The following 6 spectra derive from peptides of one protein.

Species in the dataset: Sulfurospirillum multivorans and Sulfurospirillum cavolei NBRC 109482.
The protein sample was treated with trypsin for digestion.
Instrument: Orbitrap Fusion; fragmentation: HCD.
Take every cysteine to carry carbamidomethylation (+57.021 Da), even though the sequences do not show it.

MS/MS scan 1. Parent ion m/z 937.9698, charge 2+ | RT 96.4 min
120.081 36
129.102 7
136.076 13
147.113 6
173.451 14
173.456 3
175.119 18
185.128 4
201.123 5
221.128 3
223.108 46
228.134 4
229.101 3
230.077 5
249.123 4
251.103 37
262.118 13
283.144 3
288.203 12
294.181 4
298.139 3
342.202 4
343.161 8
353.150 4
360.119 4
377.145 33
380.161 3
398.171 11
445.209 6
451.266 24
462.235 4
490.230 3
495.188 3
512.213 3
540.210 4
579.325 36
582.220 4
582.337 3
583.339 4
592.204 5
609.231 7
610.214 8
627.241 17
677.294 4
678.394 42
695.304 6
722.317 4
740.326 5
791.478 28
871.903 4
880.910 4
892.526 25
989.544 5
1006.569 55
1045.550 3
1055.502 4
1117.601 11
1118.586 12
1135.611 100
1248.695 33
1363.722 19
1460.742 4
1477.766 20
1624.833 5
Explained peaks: 120.081 immonium F, 136.076 immonium Y, 175.119 y1, 223.108 a2, 228.134 int VQ, 230.077 int ND, 251.103 b2, 262.118 int FN, 288.203 y2, 343.161 int NDI, 377.145 int FND, 380.161 b3-H2O, 398.171 b3, 451.266 y3, 490.230 int FNDI, 495.188 b4-NH3, 512.213 b4, 540.210 int YFND, 579.325 y4, 609.231 b5-H2O, 610.214 b5-NH3, 627.241 b5, 678.394 y5, 722.317 b6-H2O, 740.326 b6, 791.478 y6, 892.526 y7, 989.544 y8-NH3, 1006.569 y8, 1117.601 y9-H2O, 1118.586 y9-NH3, 1135.611 y9, 1248.695 y10, 1363.722 y11, 1460.742 y12-NH3, 1477.766 y12, 1624.833 y13
Best candidate: SYFNDIENTIVQYLR 0.99

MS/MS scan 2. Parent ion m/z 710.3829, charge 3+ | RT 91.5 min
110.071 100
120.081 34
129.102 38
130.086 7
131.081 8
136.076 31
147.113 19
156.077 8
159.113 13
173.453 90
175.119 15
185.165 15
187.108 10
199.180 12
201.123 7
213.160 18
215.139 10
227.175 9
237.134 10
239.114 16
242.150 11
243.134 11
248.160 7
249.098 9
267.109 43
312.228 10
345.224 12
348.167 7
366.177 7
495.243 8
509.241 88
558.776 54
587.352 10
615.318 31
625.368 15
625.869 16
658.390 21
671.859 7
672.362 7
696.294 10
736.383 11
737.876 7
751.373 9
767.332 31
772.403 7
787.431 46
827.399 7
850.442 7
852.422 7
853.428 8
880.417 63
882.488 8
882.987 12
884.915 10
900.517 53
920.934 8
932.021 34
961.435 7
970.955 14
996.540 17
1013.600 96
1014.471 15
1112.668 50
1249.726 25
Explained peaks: 110.071 immonium H, 159.113 int VS-CO, 175.119 y1, 185.165 int VL-CO, 187.108 int VS, 199.180 int LL-CO, 213.160 int VL, 215.139 int LE-CO, 227.175 int LL, 237.134 int HV, 239.114 a2, 243.134 int LE, 249.098 b2-H2O, 267.109 b2, 345.224 y3, 348.167 b3-H2O, 366.177 b3, 509.241 b9(2+), 558.776 b10(2+), 587.352 y5, 615.318 b11(2+), 625.368 y11(2+), 625.869 y11(2+) M+1, 658.390 y6, 671.859 b12(2+), 672.362 b12(2+) M+1, 696.294 b6, 736.383 b13(2+), 767.332 b7, 787.431 y7, 852.422 a8, 880.417 b8, 882.488 y16(2+), 882.987 y16(2+) M+1, 900.517 y8, 932.021 y17(2+), 996.540 y18(2+), 1013.600 y9, 1112.668 y10, 1249.726 y11
Best candidate: HEVSNEAIHVLLEAIEGIR 0.99

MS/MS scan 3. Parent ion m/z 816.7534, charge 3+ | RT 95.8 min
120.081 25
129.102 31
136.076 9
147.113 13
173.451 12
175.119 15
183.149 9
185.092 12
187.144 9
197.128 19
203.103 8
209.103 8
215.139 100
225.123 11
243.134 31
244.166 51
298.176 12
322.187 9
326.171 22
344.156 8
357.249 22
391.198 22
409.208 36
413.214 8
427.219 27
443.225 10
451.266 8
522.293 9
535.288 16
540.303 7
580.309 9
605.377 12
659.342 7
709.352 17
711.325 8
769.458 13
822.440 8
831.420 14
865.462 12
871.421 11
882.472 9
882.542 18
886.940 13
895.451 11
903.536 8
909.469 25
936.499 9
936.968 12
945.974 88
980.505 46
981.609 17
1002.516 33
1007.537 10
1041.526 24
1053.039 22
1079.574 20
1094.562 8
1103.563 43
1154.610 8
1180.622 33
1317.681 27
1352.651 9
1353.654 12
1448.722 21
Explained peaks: 136.076 immonium Y, 175.119 y1, 185.092 int TT-H2O, 203.103 int TT, 215.139 a2, 225.123 b2-H2O, 243.134 b2, 326.171 b3-H2O, 344.156 int TQN, 427.219 b4-H2O, 443.225 int TQNV, 451.266 y3, 540.303 b5-H2O, 580.309 y4, 659.342 y11(2+), 709.352 y5, 822.440 y6, 831.420 y14(2+), 886.940 y15-NH3(2+), 895.451 y15(2+), 909.469 y7, 936.968 y16-H2O(2+), 945.974 y16(2+), 980.505 y8, 1002.516 y17(2+), 1053.039 y18(2+), 1079.574 y9, 1094.562 y19-H2O(2+), 1103.563 y19(2+), 1180.622 y10, 1317.681 y11, 1352.651 b12-NH3, 1353.654 b12-NH3 M+1, 1448.722 y12
Best candidate: EITTITQNVMHTVASIEEYLR 0.99
Likely interfering peptide: AHILGLMEAASEEIVINNAILPK, 3+, precursor 816.12. Ions: 147.113 y1, 209.103 b2, 244.166 y2, 322.187 b3, 357.249 y3, 605.377 b6, 769.458 y7, 865.462 b8, 882.542 y8, 936.499 b9, 981.609 y9, 1007.537 b10

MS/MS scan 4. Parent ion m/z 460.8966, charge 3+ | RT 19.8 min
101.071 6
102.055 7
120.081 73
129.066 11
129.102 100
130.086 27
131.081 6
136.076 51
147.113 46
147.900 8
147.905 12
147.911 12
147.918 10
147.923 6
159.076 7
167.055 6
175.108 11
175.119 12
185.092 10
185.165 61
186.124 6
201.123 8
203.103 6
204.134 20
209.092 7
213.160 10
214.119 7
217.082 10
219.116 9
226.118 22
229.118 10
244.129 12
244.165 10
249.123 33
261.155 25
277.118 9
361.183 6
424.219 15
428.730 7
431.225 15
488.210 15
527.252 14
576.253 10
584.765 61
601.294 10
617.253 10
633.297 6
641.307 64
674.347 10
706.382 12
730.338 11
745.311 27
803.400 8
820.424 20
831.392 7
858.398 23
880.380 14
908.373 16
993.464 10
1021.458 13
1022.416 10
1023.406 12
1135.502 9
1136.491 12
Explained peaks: 101.071 immonium Q, 102.055 immonium E, 129.102 y1-H2O, 130.086 y1-NH3, 131.081 y2(2+), 136.076 immonium Y, 147.113 y1, 185.165 a2, 213.160 b2, 244.129 y2-NH3, 261.155 y2, 424.219 y3, 488.210 int DRTD, 527.252 y8(2+), 576.253 y9-NH3(2+), 584.765 y9(2+), 641.307 y10(2+)
Best candidate: VIDRTDEQYNK 0.99

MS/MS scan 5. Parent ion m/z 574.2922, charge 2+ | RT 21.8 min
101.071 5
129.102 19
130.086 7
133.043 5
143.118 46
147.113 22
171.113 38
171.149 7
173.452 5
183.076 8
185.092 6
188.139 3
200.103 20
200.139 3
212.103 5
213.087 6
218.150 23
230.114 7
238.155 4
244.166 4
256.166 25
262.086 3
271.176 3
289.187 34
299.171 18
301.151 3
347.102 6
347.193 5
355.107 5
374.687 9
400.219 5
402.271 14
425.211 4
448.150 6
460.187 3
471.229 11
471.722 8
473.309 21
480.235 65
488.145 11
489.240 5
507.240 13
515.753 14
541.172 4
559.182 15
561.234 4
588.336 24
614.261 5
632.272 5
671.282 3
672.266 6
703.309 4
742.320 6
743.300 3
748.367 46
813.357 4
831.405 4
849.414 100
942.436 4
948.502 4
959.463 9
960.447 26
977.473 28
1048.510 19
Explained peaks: 101.071 immonium Q, 129.102 y1-H2O, 130.086 y1-NH3, 133.043 immonium C(cam), 143.118 a2, 147.113 y1, 171.113 b2, 200.103 int AQ, 200.139 y2-H2O, 212.103 int QT-H2O, 218.150 y2, 230.114 int QT, 256.166 int ALA, 262.086 int TC, 271.176 a3, 289.187 y3, 299.171 b3, 301.151 int AQT, 347.102 int CDA, 374.687 y7(2+), 400.219 b4, 402.271 y4, 425.211 y8(2+), 448.150 int TCDA, 460.187 int CDAL, 473.309 y5, 480.235 y9-H2O(2+), 489.240 y9(2+), 515.753 y10-H2O(2+), 588.336 y6, 748.367 y7, 831.405 y8-H2O, 849.414 y8, 959.463 y9-H2O, 960.447 y9-NH3, 977.473 y9, 1048.510 y10
Best candidate: VAQTCDALAAK 0.99

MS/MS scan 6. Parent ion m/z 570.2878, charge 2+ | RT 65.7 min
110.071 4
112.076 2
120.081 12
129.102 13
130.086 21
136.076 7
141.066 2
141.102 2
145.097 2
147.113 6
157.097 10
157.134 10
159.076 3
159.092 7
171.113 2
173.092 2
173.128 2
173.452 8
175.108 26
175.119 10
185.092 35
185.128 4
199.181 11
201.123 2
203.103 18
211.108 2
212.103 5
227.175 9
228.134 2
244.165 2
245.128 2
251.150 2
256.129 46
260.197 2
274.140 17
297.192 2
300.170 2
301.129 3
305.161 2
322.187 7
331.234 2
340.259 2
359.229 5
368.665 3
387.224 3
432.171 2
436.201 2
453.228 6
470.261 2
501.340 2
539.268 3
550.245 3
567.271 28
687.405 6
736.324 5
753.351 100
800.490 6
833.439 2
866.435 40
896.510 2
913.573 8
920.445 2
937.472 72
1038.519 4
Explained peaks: 120.081 immonium F, 145.097 int TA-CO, 157.134 int AI-CO, 159.092 immonium W, 173.092 int TA, 175.108 a2, 175.119 y1, 185.092 b2-H2O, 185.128 int AI, 203.103 b2, 256.129 b3-H2O, 274.140 b3, 300.170 int IW, 301.129 int WN, 305.161 y2-NH3, 322.187 y2, 359.229 a4, 368.665 y5-NH3(2+), 387.224 b4, 432.171 int WNM, 436.201 y3-NH3, 453.228 y3, 550.245 y4-NH3, 567.271 y4, 736.324 y5-NH3, 753.351 y5, 866.435 y6, 920.445 y7-NH3, 937.472 y7, 1038.519 y8
Best candidate: TTAIWNMFR 0.99
Likely interfering peptide: ILIIADGILAK, 2+, precursor 570.37. Ions: 147.113 y1, 227.175 b2, 331.234 y3, 340.259 b3, 501.340 y5, 687.405 y7, 800.490 y8, 913.573 y9

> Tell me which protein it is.
6-hydroxymethylpterin diphosphokinase MptE-like domain-containing protein (SMUL_3193, A0AA86AQ57, Sulfurospirillum multivorans).

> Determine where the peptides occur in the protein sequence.
TTAIWNMFR (413-421), EITTITQNVMHTVASIEEYLR (481-501), VAQTCDALAAK (514-524), HEVSNEAIHVLLEAIEGIR (525-543), VIDRTDEQYNK (691-701), SYFNDIENTIVQYLR (803-817).

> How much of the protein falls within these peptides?
The protein has 932 residues and they cover 86 of them (9%).